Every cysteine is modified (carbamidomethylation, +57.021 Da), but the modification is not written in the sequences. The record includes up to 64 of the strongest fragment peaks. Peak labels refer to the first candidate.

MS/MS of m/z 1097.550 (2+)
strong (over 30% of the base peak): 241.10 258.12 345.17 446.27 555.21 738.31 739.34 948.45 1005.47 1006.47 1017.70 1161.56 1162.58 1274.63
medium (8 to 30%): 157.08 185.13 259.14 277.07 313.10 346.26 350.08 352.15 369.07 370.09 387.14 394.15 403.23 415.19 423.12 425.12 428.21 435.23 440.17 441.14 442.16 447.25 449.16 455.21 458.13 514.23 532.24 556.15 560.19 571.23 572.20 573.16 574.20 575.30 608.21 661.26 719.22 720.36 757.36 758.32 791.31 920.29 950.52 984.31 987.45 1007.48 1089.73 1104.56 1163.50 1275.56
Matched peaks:
mz,ion
157.08,a2
185.13,b2
313.10,b3
345.17,y3
425.12,b4-NH3
428.21,y4-H2O
442.16,b4
446.27,y4
447.25,y4 isotope
571.23,b5
575.30,y5
738.31,y6
739.34,b7-H2O
757.36,b7
758.32,b7 isotope
920.29,b8
948.45,y8
987.45,y9-H2O
1005.47,y9
1104.56,y10
1161.56,y11
1274.63,y12
1275.56,y12 isotope
Call: AIQEEADYIGVGPIYETPTK
ID confidence: 99%
Modifications: none | Formula: C99H152N22O34 | Theoretical neutral mass: 2193.0841 Da | Cleavages seen: 14 of 19 | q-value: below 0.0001 | From protein: Thiamine-phosphate synthase (thiE, Q111P4) | Observed mass: 2193.085 Da | Order not shown by the fragments: A1-I2, A6-D7, P13-I14, P18-K20

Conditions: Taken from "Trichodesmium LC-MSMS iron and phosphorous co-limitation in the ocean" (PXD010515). This one is from Trichodesmium erythraeum IMS101. Conditions of this sample: strain: IMS101. Digestion: trypsin. Recorded on Orbitrap Fusion. Expect fragment mass errors of up to 0.5 m/z.